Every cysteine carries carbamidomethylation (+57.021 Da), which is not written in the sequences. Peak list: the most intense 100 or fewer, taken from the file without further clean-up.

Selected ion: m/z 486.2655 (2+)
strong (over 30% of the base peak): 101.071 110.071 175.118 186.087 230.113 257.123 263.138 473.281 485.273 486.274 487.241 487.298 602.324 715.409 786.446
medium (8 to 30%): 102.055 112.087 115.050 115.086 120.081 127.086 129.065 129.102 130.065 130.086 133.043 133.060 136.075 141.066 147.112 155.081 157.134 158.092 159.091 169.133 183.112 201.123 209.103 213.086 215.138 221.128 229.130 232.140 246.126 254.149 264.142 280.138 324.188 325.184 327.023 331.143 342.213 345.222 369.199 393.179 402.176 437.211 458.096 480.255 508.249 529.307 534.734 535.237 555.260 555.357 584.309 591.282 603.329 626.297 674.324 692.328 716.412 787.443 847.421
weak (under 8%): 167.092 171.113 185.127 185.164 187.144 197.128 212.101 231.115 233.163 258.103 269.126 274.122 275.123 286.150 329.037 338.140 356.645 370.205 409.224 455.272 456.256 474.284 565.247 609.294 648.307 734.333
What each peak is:
175.118 → y(1)+ +R
232.140 → y(2)+ +G
345.222 → y(3)+ +L
473.281 → y(4)+ +Q
602.324 → y(5)+ +E
715.409 → y(6)+ +L
786.446 → y(7)+ +A
115.050 → b(2)+ +GG
186.087 → b(3)+ +A
257.123 → b(4)+ +A
455.272 → y(4)-H2O+
456.256 → y(4)-NH3+
584.309 → y(5)-H2O+
609.294 → b(7)-H2O+
158.092 → a(3)+
229.130 → a(4)+
101.071 → imm Q
102.055 → imm E
112.087 → imm R-NH3
474.284 → y(4)+ M+1
603.329 → y(5)+ M+1
716.412 → y(6)+ M+1
787.443 → y(7)+ M+1
Candidates, best first:
1. GGAALEQLGR [very high, 99%]
Molecular formula: C40H70N14O14
Calculated mass: 970.5196 Da
Explained intensity: 32%
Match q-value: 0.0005
Observed mass: 970.516 Da
Residues the ladder does not order: none

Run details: The protein sample was treated with trypsin for digestion. Data were collected with HCD fragmentation on Q Exactive HF.